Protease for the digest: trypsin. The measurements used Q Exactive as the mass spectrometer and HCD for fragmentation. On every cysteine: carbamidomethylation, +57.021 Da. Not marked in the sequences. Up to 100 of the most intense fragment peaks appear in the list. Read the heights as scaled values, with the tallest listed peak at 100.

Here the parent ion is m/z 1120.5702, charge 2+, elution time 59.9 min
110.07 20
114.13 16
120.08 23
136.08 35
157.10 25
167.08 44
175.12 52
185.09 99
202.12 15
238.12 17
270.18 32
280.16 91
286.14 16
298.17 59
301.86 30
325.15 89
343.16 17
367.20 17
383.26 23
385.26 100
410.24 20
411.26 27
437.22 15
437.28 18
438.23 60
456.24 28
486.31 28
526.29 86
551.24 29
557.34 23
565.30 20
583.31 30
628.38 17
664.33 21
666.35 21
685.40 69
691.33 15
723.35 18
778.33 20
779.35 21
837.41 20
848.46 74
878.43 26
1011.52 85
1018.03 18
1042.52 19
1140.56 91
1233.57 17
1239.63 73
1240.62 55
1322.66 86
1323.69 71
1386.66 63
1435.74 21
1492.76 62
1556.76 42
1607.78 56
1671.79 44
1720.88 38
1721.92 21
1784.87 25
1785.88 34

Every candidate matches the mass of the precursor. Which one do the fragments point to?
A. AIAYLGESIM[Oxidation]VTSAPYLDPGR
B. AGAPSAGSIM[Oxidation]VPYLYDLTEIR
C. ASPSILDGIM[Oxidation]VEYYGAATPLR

C
b and y ion matches: 3 for A, 2 for B and 16 for C.

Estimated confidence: 99%
Ion assignments: imm Y (136.08); int SP-CO (157.10); int SP-H2O (167.08); y(1) (175.12); int SP (185.09); b(3)-H2O (238.12); int PSI-H2O (280.16); int LDG (286.14); int PSI (298.17); b(4)-H2O (325.15); b(4) (343.16); y(3) (385.26); int PSIL (411.26); b(5)-H2O (438.23); b(5) (456.24); y(4) (486.31); int PSILD (526.29); y(5) (557.34); int PSILDG (583.31); y(6) (628.38); b(7)-H2O (666.35); y(7) (685.40); b(8)-H2O (723.35); y(8) (848.46); y(9) (1011.52); y(10) (1140.56); y(11) (1239.63); y(12)-CH4SO (1322.66); y(12) (1386.66); y(14) (1556.76); y(15) (1671.79); y(16)-CH4SO (1720.88); y(16) (1784.87); y(16) M+1 (1785.88)